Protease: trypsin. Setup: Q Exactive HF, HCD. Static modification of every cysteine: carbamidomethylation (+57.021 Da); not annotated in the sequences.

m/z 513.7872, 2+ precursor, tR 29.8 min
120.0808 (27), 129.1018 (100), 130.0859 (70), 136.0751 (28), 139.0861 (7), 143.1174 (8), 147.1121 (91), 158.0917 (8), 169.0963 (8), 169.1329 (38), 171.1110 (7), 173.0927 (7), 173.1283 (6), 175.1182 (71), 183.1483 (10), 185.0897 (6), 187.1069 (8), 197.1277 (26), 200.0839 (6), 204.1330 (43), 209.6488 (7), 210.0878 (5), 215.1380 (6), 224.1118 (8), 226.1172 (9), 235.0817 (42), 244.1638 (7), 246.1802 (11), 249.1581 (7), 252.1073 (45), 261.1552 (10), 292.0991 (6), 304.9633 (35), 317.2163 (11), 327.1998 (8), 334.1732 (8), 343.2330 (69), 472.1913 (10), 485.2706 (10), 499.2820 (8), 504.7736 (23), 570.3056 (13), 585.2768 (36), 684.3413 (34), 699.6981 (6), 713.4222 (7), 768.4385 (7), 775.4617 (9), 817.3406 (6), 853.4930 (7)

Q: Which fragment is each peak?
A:
- y1-H2O+, 129.1018
- y1-NH3+, 130.0859
- immonium Y, 136.0751
- y1+, 147.1121
- int. VP-CO, 169.1329
- int. VP, 197.1277
- a2+, 224.1118
- b2-NH3+, 235.0817
- y2+, 246.1802
- b2+, 252.1073
- b3-NH3+, 292.0991
- int. GYL, 334.1732
- y3+, 343.2330
- b4+, 472.1913
- b5+, 585.2768
- b6+, 684.3413
- y7+, 775.4617

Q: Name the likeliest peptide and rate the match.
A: {"NHGYLVPVK": "secure"}

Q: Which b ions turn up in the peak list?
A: b2, b4, b5 and b6.